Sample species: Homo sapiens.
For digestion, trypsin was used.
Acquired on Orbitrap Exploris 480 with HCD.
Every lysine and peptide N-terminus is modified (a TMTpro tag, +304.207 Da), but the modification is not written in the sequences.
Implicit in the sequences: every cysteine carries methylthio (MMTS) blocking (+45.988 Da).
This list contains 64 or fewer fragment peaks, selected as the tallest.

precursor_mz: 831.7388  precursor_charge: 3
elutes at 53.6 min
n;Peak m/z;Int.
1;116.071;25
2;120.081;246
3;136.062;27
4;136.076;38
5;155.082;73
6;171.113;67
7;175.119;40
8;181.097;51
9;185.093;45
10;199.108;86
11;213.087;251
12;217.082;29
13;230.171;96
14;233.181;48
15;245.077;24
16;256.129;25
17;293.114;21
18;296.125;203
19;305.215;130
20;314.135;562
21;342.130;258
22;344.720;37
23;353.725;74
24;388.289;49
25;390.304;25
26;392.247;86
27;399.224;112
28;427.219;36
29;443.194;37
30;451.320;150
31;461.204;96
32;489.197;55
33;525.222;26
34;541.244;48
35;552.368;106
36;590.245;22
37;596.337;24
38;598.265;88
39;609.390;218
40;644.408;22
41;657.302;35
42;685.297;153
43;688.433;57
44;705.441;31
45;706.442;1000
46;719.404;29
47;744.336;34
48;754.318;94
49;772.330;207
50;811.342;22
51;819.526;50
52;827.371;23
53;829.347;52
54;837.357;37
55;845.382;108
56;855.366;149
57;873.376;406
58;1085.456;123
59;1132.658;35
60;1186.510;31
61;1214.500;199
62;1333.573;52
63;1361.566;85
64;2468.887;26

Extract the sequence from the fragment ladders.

Since the precursor at m/z 831.7388 has charge 3+, its neutral mass is 2492.195 Da.

Reading from the C-terminal end, the y series starts at water plus a proton (19.018):
y1 451.320: +432.302 = K(+304.21)
y2 552.368: +101.048 = T
y3 609.390: +57.022 = G
y4 706.442: +97.052 = P
y5 819.526: +113.084 = L/I
y? 1132.658: +313.132 = a gap that this step does not resolve
What remains between the final y ion and the whole peptide (MH+)? 1360.54 = a gap that this step does not resolve

Here is the b series, read from the N-terminus and starting from a proton (1.007):
b1 392.247: +391.240 = S with the terminal +304.21
b2 541.244: +148.997 = C(+45.99)
b3 598.265: +57.021 = G
b4 685.297: +87.032 = S
b5 772.330: +87.033 = S
b6 873.376: +101.046 = T
b8 1085.456: +212.080 = a gap (could be D + P, in either order)
b9 1214.500: +129.044 = E
b10 1361.566: +147.066 = F

These singly charged ions give only part of the sequence: SCGSST<gap 212.080>EF<gap 313.132>LPGTK. Leu and Ile weigh the same, so both are written L.

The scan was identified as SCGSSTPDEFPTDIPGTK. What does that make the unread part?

212.080: PD, 212.080 by calculation
313.132: PTD, 313.127 by calculation
The peptide's calculated mass is 2492.206 Da.

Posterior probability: 0.99
Marked peaks:
120.081  immonium F
155.082  int. PG
171.113  int. TP-28
181.097  int. TP-18
185.093  int. PD-28
199.108  int. TP
213.087  int. PD
217.082  int. TD
245.077  int. DE
256.129  int. PGT
296.125  int. TPD-18
305.215  whole tag
314.135  int. TPD
342.130  int. PDE
344.720  y4-18(2+)
353.725  y4(2+)
392.247  b1
427.219  int. PTDI
451.320  y1
461.204  int. FPTD
489.197  int. PDEF
541.244  b2
552.368  y2
598.265  b3
609.390  y3
657.302  a4
685.297  b4
688.433  y4-18
706.442  y4
744.336  a5
754.318  b5-18
772.330  b5
819.526  y5
845.382  a6
855.366  b6-18
873.376  b6
1085.456  b8
1132.658  y8
1186.510  a9
1214.500  b9
1333.573  a10
1361.566  b10